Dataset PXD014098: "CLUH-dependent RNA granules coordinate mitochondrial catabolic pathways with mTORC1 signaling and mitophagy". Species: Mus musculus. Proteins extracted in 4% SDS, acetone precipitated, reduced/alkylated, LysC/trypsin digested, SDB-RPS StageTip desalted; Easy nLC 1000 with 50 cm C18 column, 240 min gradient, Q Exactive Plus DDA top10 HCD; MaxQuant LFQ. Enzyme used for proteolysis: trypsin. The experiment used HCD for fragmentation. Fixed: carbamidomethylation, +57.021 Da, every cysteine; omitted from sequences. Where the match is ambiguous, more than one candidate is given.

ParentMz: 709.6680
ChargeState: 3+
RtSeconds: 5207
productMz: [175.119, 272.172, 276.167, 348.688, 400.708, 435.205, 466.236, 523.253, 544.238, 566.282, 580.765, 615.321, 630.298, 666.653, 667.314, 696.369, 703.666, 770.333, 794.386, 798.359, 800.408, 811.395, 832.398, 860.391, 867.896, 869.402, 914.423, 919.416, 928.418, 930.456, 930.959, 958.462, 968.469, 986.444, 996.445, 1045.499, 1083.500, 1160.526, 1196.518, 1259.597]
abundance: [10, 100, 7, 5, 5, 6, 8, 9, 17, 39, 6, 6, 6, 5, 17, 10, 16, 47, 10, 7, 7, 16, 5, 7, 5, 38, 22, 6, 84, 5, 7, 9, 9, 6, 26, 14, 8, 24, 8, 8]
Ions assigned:
175.12: y(1)
272.17: y(2)
566.28: y(9)^2
667.31: y(11)^2
798.36: y(13)^2
666.65: y(16)^3
794.39: b(6)
996.45: b(8)
1196.52: b(10)
928.42: b(15)^2
800.41: y(6)-17
400.71: y(6)-17^2
867.90: y(14)-17^2
919.42: b(15)-18^2
703.67: parent-18^3
Leading candidate: EFVRFDSDAENPRYEPR (90%)
Theoretical neutral mass: 2125.9817 Da; Mass error: +0.2 ppm; Intensity explained: 53%; Bond coverage: 7 of 16; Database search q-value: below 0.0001; Precursor neutral mass: 2125.982 Da; Order not fixed by the main ion series: F2-R4, F5-D6, S7-D8, A9-E10, N11-E15